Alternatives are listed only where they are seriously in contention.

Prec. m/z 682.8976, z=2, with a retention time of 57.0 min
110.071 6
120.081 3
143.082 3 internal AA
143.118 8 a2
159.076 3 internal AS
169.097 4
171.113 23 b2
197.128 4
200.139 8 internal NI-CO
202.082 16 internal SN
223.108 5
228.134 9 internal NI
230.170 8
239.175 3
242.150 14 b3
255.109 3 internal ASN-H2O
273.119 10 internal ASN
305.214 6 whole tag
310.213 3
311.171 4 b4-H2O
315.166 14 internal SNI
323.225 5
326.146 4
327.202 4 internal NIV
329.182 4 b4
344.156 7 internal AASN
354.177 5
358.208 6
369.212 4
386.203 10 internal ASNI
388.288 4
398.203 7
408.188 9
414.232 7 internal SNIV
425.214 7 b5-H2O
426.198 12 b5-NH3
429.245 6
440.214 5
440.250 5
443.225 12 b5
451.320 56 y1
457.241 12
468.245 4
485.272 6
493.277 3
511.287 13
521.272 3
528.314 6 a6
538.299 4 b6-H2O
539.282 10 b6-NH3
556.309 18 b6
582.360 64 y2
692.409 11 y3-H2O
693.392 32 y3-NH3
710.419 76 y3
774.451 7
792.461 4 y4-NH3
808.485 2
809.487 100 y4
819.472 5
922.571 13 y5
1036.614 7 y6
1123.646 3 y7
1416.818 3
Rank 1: VAASNIVQMK(+304.21) (firm)
Calculated monoisotopic mass: 1363.7818 Da
Precursor mass error: -0.9 ppm
Matched intensity: 79%
Bonds covered: 8 of 9
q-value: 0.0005
Protein: Proteasome subunit beta type-2 (Psmb2, P40307)
Organism: Rattus norvegicus
Measured neutral mass: 1363.781 Da
Residues whose order the peaks leave open: V1-A2

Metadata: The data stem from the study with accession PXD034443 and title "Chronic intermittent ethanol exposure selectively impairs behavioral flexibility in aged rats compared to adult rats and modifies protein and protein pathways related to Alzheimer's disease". The biological material was derived from Rattus norvegicus. Sample details: material: hippocampus; time: young adult (8 weeks old at start); tmt mix: ethanol gavage and water gavage rats; fraction: 2. Digestion: trypsin. These spectra were measured on Q Exactive HF.